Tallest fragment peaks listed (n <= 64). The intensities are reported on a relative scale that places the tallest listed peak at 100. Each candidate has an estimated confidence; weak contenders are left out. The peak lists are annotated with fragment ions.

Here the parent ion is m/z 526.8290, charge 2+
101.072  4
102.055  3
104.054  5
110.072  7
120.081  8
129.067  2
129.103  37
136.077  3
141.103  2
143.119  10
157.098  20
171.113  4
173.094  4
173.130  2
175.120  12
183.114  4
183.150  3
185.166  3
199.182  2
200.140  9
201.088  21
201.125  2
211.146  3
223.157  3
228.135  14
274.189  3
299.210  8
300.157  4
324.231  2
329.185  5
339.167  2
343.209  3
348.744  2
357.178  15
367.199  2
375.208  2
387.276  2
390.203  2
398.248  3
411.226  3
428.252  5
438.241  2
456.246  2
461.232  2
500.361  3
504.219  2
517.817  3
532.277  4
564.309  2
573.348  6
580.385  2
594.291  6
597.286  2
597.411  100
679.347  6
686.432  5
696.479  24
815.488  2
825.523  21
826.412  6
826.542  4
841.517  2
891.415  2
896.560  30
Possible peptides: not identified
Neutral mass: 1051.643 Da

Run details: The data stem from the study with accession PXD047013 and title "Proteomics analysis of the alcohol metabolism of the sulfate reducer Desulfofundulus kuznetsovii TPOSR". Sample origin: Desulfofundulus sp. TPOSR. Sample details: strain: TPOSR (DSM 110707); genome: GCF_011393055.1; material: cells; treatment: lactate (20 mM) as electron donor; time: mid-exponential phase. Proteolysis was carried out with trypsin. MS instrument: Orbitrap Exploris 480 | fragmentation: HCD.